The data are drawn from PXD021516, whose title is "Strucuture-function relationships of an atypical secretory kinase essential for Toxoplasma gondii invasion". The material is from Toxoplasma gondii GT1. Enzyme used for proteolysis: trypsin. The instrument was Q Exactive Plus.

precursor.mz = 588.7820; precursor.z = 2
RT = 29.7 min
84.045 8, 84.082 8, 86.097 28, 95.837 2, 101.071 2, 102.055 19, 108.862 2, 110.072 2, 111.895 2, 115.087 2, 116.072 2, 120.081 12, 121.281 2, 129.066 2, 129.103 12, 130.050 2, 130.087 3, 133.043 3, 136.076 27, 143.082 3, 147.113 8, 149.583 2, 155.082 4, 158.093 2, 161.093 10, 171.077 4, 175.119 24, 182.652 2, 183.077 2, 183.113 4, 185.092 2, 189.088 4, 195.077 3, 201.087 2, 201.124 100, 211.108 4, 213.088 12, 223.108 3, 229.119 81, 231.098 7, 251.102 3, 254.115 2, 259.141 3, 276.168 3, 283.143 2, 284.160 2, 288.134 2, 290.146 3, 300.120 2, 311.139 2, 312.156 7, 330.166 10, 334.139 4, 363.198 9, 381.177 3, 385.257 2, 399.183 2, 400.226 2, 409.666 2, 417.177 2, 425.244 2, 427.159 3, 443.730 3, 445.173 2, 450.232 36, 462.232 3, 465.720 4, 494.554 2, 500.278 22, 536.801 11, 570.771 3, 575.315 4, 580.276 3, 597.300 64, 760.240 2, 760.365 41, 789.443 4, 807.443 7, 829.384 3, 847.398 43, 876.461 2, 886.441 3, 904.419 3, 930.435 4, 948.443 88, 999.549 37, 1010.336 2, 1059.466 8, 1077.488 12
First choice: VETSYFSSTR [0.99]
Calculated monoisotopic mass: 1175.5459 Da | Precursor mass error: +3.0 ppm | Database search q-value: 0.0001 | Stretches of unproven order: none
What each peak is: 84.045 (E-H2O immonium), 102.055 (E immonium), 120.081 (F immonium), 136.076 (Y immonium), 158.093 (y1-NH3), 161.093 (internal-TS-CO), 171.077 (internal-TS-H2O), 175.119 (y1), 189.088 (internal-TS), 201.124 (a2), 211.108 (b2-H2O), 213.088 (internal-ET-H2O), 223.108 (internal-SY-CO), 229.119 (b2), 231.098 (internal-ET), 251.102 (internal-SY), 259.141 (y2-NH3), 276.168 (y2), 283.143 (internal-YF-CO), 290.146 (y5-H2O++), 311.139 (internal-YF), 312.156 (b3-H2O), 330.166 (b3), 363.198 (y3), 450.232 (y4), 465.720 (y8-H2O++), 597.300 (y5), 760.365 (y6), 829.384 (y7-H2O), 847.398 (y7), 930.435 (y8-H2O), 948.443 (y8), 1077.488 (y9)